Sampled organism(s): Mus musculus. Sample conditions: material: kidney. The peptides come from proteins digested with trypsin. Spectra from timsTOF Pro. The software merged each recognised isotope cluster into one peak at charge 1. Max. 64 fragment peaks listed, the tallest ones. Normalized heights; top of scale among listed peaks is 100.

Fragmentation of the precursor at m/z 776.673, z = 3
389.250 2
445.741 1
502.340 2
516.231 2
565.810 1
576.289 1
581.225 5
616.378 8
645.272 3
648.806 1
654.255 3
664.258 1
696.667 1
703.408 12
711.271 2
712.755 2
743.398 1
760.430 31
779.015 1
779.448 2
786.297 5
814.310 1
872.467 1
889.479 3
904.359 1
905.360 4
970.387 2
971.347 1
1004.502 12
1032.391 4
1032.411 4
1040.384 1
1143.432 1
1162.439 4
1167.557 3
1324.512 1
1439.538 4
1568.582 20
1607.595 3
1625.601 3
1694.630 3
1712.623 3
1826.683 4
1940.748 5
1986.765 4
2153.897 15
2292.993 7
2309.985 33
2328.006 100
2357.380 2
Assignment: KEEEEEEEEYDEGSNLK(+86.04)R (90%)
Elemental formula: C95H146N24O44
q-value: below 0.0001
Source protein: Malectin (Mlec, Q6ZQI3)
Residues: 229-246
Precursor neutral mass: 2326.997 Da
Order not fixed by the main ion series: K1-E4
Peak labels:
- 389.250: y2
- 502.340: y3
- 516.231: b4
- 581.225: b9++
- 616.378: y4
- 645.272: b5
- 648.806: y10++
- 654.255: b10-NH3++
- 703.408: y5
- 711.271: b11-H2O++
- 743.398: y6-NH3
- 760.430: y6
- 889.479: y7
- 970.387: b16++
- 1004.502: y8
- 1032.391: b8
- 1143.432: b9-H2O
- 1167.557: y9
- 1324.512: b10
- 1439.538: b11
- 1568.582: b12
- 1607.595: b13-H2O
- 1625.601: b13
- 1694.630: b14-H2O
- 1712.623: b14
- 1826.683: b15
- 2153.897: b17
- 2328.006: parent